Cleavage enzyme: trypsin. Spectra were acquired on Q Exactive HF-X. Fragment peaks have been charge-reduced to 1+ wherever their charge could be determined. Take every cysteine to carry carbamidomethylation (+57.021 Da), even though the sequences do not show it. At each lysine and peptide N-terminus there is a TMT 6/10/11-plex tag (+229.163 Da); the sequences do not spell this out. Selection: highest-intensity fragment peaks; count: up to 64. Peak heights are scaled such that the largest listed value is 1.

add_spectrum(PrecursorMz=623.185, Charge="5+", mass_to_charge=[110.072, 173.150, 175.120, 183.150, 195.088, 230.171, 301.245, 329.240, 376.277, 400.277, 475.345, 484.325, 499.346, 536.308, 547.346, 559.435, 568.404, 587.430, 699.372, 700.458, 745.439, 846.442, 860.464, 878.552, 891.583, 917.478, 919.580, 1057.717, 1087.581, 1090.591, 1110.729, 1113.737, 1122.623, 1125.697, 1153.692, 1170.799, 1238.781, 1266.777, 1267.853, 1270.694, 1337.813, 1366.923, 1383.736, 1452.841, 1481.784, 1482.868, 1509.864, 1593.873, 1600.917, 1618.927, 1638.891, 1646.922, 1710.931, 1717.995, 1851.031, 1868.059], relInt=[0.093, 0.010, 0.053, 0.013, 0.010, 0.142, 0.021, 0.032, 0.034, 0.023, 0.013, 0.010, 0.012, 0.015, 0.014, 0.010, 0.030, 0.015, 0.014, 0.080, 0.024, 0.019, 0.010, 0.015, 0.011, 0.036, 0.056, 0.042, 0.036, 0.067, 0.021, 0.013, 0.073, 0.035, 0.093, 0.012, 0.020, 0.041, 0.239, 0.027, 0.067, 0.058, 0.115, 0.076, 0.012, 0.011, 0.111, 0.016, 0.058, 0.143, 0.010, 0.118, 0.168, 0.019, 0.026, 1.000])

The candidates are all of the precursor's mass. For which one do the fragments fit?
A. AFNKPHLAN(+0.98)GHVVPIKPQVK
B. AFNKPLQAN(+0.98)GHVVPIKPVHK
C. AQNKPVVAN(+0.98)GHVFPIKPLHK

Option A. Series b and y, matched ions: 14 for A, 2 for B and 2 for C.

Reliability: 0.98
Fragment annotation:
1267.853,y7
1618.927,a11
230.171,tag ion
1646.922,b11
1509.864,b10
1153.692,b6
110.072,imm. H
700.458,y4
1452.841,b9
1337.813,b8
1366.923,y8
919.580,b4
1057.717,y5
1266.777,b7
1125.697,a6
376.277,y1
568.404,internal PIK
1238.781,a7
475.345,y2
1170.799,y6
891.583,a4